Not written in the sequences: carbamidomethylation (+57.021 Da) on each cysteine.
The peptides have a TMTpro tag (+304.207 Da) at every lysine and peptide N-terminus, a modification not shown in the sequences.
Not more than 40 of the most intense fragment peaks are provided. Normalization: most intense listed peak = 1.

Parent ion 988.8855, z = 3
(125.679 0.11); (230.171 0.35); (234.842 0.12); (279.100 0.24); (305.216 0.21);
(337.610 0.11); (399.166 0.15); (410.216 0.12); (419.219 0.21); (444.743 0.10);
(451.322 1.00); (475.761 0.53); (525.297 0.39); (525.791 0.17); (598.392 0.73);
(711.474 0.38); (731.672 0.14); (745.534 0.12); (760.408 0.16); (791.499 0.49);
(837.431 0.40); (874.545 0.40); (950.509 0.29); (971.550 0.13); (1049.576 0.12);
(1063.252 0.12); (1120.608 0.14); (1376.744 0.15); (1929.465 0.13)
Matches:
  TSESQLVAVTAVVPDWWPTAAK, 90%
Modifications: only the fixed ones; Molecular formula: C124[13C]14H216N28[15N]4O39; Monoisotopic mass: 2963.6254 Da; Precursor error: +3.1 ppm; Intensity explained: 36%; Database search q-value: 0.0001; Source protein: Iron-sulfur cluster assembly factor IBA57, mitochondrial (Iba57, Q8CAK1); Taxon: Mus musculus; Order not fixed by the main ion series: T1-Q5, V9-W17, P18-A21
Fragment annotation: tag ion 305.216; PDW internal 399.166; y1 451.322; y5 791.499; b5 837.431; b6 950.509; b7 1049.576; b8 1120.608

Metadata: The sample derives from Mus musculus. Recorded for this sample: material: medial prefrontal cortex. Protein cleavage by trypsin. For these measurements the instrument was Orbitrap Fusion Lumos.